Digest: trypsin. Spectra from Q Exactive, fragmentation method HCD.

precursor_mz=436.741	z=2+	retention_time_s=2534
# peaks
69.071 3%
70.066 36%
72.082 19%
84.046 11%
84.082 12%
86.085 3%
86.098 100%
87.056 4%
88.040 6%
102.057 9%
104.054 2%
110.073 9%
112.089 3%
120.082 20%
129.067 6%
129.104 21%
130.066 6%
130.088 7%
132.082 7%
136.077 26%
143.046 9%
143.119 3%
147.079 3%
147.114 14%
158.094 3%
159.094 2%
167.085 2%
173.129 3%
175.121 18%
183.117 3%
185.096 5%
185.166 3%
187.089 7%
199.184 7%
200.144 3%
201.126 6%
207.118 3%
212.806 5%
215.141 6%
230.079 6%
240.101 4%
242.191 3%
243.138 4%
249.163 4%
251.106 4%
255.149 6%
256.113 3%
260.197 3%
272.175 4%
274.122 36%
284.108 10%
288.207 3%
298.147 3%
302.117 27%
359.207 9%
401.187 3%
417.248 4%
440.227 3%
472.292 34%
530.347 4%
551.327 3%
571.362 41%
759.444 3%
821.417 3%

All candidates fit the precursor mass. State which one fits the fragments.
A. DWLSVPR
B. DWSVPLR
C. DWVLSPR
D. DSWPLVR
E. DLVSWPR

DWVLSPR, option C. Matched b and y ions stand at 4 for A, 4 for B, 7 for C, 1 for D and 2 for E.

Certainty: secure
Explained peaks:
70.066 imm(P)
72.082 imm(V)
86.098 imm(L/I)
88.040 a1+
112.089 imm(R-NH3)
158.094 y1-NH3+
159.094 imm(W)
167.085 internal SP-H2O
173.129 internal LS-CO
175.121 y1+
183.117 internal LS-H2O
185.096 internal SP
201.126 internal LS
255.149 y2-NH3+
272.175 y2+
274.122 a2+
284.108 b2-H2O+
302.117 b2+
359.207 y3+
401.187 b3+
472.292 y4+
571.362 y5+